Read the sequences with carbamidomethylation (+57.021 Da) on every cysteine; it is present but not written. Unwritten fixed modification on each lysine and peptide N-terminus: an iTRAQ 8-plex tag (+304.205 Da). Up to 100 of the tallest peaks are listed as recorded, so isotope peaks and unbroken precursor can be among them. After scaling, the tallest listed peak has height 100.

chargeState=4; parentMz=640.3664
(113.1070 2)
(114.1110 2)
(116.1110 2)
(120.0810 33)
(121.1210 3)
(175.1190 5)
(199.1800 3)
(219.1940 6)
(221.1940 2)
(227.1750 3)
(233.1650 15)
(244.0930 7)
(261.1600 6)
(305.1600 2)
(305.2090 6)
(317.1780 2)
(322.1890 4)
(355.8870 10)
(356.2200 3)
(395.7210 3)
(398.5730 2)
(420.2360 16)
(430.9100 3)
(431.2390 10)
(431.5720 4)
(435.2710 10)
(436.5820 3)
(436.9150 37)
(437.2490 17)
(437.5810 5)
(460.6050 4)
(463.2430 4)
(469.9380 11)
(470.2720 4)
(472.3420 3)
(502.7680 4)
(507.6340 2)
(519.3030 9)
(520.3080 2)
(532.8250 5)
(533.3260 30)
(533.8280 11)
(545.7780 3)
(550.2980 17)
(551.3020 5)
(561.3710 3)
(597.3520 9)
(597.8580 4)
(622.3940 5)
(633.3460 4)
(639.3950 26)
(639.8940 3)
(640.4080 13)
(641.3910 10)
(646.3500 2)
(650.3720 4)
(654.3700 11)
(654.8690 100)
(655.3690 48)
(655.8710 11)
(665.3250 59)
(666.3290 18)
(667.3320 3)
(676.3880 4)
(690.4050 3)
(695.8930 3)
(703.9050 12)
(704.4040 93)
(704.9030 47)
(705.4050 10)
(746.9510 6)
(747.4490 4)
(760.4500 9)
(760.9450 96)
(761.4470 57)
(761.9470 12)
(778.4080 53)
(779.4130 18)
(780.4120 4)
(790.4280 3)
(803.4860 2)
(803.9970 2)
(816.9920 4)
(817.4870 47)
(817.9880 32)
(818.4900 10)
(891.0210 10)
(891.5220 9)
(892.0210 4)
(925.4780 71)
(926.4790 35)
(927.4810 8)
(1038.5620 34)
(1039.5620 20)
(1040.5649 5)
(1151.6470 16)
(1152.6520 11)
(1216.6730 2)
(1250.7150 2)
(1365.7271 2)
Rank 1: DVNKQDVLLFIDN(deam)IFR
Conf.: very strong
Precursor error: -0.0 ppm
Intensity explained: 79%
Cleavages seen: 15 of 15
Source protein: ATP synthase subunit beta, chloroplastic (atpB, A0T0D2)
Protein positions: 246-261
Species: Phaeodactylum tricornutum
Peak labels: b6²⁺ 654.87, b8²⁺ 760.95, b7²⁺ 704.40, y7 925.48, y5 665.33, b8²⁺ M+1 761.45, y6 778.41, b6²⁺ M+1 655.37, b7²⁺ M+1 704.90, b9²⁺ 817.49, y7 M+1 926.48, y8 1038.56, b9²⁺ M+1 817.99, b4²⁺ 533.33, y8 M+1 1039.56, y6 M+1 779.41, y5 M+1 666.33, y4 550.30, b1 420.24, y9 1151.65, LF-CO internal 233.17, b8²⁺ M+2 761.95, b6²⁺ M+2 655.87, b4²⁺ M+1 533.83, y9 M+1 1152.65, b10²⁺ 891.02, b7²⁺ M+2 705.41, y3 435.27, b9²⁺ M+2 818.49, b10²⁺ M+1 891.52, b5²⁺ 597.35, b2 519.30, y7 M+2 927.48, QD internal 244.09, LF internal 261.16, y1 175.12, y4 M+1 551.30, y8 M+2 1040.56, y2 322.19, KQD internal 676.39, b5²⁺ M+1 597.86, y6 M+2 780.41, b3 633.35, b10²⁺ M+2 892.02, y7²⁺ 463.24, tag reporter 121.12, b7-NH3²⁺ 695.89, y5 M+2 667.33, LL-CO internal 199.18, LL internal 227.18, b6-NH3²⁺ 646.35, tag reporter 114.11, y10 1250.72, y2-NH3 305.16, tag reporter 116.11, b2 M+1 520.31, tag reporter 113.11, y11 1365.73

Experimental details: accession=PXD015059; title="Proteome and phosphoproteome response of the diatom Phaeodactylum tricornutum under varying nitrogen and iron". Organism: Phaeodactylum tricornutum. Recorded for this sample: material: cells. Digestion protease: trypsin. The mass spectrometer was LTQ Orbitrap Velos.